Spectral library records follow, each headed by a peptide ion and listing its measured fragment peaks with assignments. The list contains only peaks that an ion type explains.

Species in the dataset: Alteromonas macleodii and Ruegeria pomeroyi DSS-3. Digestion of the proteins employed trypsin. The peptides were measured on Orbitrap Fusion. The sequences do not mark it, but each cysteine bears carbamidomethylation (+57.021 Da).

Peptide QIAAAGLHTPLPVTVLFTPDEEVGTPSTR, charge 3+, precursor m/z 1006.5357
169.13 <86> "internal PV-CO"
175.12 <52> "y1"
197.13 <98> "internal PV"
201.12 <46> "internal VT"
213.09 <51> "internal PD"
214.15 <140> "a2"
242.15 <103> "b2"
249.12 <57> "internal FT"
280.17 <349> "internal PVT-H2O"
298.18 <103> "internal PVT"
313.19 <58> "b3"
342.13 <45> "internal PDE"
460.25 <318> "y4"
471.17 <77> "internal PDEE"
561.30 <55> "y5"
594.28 <101> "y11(2+)"
618.32 <225> "y6"
635.37 <54> "b13(2+)"
676.89 <292> "b14-H2O(2+)"
685.89 <121> "b14(2+)"
717.39 <181> "y7"
726.42 <136> "b15-H2O(2+)"
735.43 <57> "b15(2+)"
846.44 <144> "y8"
863.47 <79> "b9"
975.47 <173> "y9"
1056.58 <221> "b11-NH3"
1073.61 <202> "b11"
1090.50 <75> "y10"
1187.55 <999> "y11"
1288.60 <360> "y12"
1353.76 <44> "b14-NH3"
1417.65 <65> "y13-H2O"
1435.67 <417> "y13"
1548.75 <155> "y14"
Reliability: 99%